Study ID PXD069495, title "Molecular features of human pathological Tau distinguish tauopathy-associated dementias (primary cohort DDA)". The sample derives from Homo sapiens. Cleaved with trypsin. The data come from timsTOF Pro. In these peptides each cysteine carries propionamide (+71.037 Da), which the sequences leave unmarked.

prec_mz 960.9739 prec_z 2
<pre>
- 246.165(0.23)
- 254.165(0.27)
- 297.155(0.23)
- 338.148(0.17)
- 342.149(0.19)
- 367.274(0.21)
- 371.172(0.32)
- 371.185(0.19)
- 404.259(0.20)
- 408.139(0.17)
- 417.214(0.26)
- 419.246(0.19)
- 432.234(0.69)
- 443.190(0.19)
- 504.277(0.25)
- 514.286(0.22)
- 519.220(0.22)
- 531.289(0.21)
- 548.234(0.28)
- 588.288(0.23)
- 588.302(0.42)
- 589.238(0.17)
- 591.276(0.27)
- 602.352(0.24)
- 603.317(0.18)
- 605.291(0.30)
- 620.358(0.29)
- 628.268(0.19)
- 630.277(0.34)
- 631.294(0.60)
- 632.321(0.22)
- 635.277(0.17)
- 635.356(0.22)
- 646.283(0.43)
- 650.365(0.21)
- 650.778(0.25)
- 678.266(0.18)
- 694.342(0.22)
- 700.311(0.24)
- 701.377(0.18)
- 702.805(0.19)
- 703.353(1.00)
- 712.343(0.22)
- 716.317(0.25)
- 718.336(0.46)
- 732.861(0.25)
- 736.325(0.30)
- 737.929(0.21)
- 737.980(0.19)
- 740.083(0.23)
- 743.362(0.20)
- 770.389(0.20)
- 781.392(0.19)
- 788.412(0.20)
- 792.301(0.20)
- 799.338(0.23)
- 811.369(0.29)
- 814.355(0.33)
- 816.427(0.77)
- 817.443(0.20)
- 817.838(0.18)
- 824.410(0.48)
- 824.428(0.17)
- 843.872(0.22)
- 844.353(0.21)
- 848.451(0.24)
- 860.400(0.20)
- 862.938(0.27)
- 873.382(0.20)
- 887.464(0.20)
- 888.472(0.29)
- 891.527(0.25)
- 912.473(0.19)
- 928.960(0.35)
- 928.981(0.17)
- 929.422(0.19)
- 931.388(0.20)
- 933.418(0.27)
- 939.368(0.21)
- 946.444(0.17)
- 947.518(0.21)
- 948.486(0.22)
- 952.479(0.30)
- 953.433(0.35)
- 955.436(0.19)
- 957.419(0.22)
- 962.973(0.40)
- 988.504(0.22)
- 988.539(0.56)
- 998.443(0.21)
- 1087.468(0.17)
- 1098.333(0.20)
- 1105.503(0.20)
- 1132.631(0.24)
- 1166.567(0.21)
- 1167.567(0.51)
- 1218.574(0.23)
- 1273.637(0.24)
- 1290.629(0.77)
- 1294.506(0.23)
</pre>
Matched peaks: y3+ 432.234, y5+ 632.321, y6+ 703.353, y7+ 816.427, y8+ 887.464, y9+ 988.504, y12+ 1290.629, b3+ 371.172, b5+ 631.294, b6+ 718.336, b8+ 933.418, b10+ 1105.503, b11+ 1218.574, y12-NH3+ 1273.637, b6-H2O+ 700.311, b7-H2O+ 814.355
Best hit: [Delta:H(2)C(2)]-AVCM[Oxidation]LSNTTAIAEAWAR
Confidence: 90%
PTMs: an acetaldehyde adduct on the N-terminus and oxidation on M4
Calculated monoisotopic mass: 1919.9234 Da
Precursor mass error: +5.1 ppm
Matched intensity: 25%
Backbone bonds with an ion: 9 of 16
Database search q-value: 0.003
Observed mass: 1919.933 Da